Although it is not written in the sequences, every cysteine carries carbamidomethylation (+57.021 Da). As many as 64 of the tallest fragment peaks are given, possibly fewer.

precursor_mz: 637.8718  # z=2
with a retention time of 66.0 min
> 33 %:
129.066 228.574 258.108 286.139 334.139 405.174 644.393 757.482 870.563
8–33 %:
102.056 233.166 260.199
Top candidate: AGEFILGDIVLK (high)
Modifications: none
Monoisotopic mass: 1273.7282 Da
Precursor mass error: +0.7 ppm
Share of listed intensity explained: 86%
Cleavages seen: 6 of 11
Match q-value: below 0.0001
Neutral mass: 1273.729 Da
Order not fixed by the main ion series: A1-G2, G7-V10, L11-K12
Explained peaks: y7+ at 757.482, b3+ at 258.108, b4+ at 405.174, b2+ at 129.066, y6+ at 644.393, y8+ at 870.563, int. GEF at 334.139, int. LGD at 286.139, E immonium at 102.056, y2+ at 260.199

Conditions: The sample material stems from Caulobacter vibrioides. Recorded for this sample: strain: NA1000 derivative; material: cells; extract: anti-FLAG co-immunoprecipitation after formaldehyde crosslinking. Proteins were proteolysed with trypsin. Acquisition: HCD on Q Exactive Plus.